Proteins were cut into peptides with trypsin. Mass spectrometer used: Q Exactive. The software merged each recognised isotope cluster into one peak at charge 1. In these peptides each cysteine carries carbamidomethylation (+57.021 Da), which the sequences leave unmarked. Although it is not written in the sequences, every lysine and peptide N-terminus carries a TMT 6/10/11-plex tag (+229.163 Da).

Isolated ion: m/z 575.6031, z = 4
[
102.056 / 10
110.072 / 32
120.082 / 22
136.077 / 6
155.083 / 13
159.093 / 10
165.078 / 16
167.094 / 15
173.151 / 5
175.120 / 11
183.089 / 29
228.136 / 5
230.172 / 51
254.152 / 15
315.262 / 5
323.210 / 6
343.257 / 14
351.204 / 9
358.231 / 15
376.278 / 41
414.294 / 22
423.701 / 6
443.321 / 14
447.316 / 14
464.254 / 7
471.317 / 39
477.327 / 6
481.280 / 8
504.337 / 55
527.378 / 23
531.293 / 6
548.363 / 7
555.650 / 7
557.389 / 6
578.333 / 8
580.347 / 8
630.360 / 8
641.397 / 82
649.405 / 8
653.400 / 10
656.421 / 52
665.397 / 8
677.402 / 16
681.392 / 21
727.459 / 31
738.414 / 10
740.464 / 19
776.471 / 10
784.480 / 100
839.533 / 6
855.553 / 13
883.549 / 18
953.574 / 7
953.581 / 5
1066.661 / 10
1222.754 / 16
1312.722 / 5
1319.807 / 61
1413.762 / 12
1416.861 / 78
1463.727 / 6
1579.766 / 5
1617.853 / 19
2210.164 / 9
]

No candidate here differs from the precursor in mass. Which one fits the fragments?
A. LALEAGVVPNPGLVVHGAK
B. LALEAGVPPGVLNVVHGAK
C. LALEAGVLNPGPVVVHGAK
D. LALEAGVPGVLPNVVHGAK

B, i.e. LALEAGVPPGVLNVVHGAK. A count of matched b and y ions gives 14 for A, 18 for B, 14 for C and 16 for D.

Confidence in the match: high
Peaks accounted for:
- Imm-E, 102.056
- Imm-H, 110.072
- internal PG, 155.083
- internal LN, 228.136
- cleaved tag, 230.172
- internal GVP, 254.152
- a1, 315.262
- b1, 343.257
- internal GVPP, 351.204
- y1, 376.278
- b2, 414.294
- y2, 447.316
- internal PGVLN, 481.280
- y3, 504.337
- b3, 527.378
- internal PPGVLN, 578.333
- internal PGVLNV, 580.347
- y4, 641.397
- b4, 656.421
- b5, 727.459
- y5, 740.464
- b6, 784.480
- y6, 839.533
- a7, 855.553
- b7, 883.549
- y7, 953.574
- y8, 1066.661
- y10, 1222.754
- y11, 1319.807
- y12, 1416.861